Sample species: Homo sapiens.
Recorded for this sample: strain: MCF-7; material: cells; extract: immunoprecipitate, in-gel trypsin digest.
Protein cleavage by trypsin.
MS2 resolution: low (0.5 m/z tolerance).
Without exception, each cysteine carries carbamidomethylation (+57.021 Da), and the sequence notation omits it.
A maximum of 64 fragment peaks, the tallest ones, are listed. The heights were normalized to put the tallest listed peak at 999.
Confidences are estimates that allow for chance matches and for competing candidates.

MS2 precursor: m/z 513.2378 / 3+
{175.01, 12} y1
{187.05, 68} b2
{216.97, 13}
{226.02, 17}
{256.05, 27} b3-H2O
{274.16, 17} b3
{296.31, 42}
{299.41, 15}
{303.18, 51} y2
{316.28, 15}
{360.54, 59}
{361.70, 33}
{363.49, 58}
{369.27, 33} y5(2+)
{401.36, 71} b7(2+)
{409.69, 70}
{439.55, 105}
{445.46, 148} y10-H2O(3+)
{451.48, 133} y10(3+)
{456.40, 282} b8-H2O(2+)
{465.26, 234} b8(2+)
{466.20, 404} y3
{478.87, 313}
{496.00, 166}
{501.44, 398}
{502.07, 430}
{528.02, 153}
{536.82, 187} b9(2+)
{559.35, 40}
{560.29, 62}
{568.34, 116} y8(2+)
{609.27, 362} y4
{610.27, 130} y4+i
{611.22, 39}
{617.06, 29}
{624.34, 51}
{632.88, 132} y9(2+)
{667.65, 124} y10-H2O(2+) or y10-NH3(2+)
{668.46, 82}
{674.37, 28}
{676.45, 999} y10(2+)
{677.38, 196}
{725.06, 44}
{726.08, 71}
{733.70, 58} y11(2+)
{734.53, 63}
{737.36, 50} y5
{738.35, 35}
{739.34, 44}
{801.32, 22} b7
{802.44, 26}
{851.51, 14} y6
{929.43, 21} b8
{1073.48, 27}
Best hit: ADSERQNQE[Methyl]YQR (0.90)
Modifications: methylation on E9 | Calculated monoisotopic mass: 1536.6917 Da | Intensity explained: 58% | Protein's organism: Homo sapiens | Stretches of unproven order: R5-Q6